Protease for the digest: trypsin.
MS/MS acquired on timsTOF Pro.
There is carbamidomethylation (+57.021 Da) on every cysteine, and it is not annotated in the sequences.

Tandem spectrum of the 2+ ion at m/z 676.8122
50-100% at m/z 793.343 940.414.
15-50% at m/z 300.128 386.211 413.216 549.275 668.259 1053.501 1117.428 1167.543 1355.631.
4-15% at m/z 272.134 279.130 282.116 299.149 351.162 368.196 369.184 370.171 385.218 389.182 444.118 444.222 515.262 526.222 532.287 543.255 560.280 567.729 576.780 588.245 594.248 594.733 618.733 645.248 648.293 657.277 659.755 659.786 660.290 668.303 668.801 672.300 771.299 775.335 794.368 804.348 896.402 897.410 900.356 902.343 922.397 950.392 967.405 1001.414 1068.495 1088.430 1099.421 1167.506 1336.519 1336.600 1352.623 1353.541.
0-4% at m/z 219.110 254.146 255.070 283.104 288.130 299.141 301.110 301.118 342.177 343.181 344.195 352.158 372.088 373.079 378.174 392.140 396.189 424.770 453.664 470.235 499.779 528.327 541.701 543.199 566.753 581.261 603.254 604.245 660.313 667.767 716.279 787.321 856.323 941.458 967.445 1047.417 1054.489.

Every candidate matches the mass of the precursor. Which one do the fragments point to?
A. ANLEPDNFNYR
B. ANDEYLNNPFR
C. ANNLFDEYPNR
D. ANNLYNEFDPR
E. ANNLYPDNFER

Answer: C
Matched b and y fragment ions: 1 for A, 2 for B, 11 for C, 6 for D and 6 for E.

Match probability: 0.99
Identified fragments: {"y(3)": 386.211, "y(4)": 549.275, "y(6)": 793.343, "y(7)": 940.414, "y(8)": 1053.501, "y(9)": 1167.543, "b(3)": 300.128, "b(4)": 413.216, "b(5)": 560.280, "b(7)": 804.348, "b(8)": 967.405, "y(3)-NH3": 369.184, "y(5)-H2O": 660.313, "y(6)-H2O": 775.335, "y(7)-H2O": 922.397, "b(3)-H2O": 282.116, "b(3)-NH3": 283.104, "b(4)-NH3": 396.189, "b(5)-NH3": 543.255, "b(7)-NH3": 787.321, "b(8)-NH3": 950.392, "b(9)-NH3": 1047.417, "a(3)": 272.134, "a(4)": 385.218, "a(5)": 532.287, "parent-NH3++": 668.303, "parent": 1352.623, "internal NNL": 342.177, "parent-NH3++ 13C": 668.801}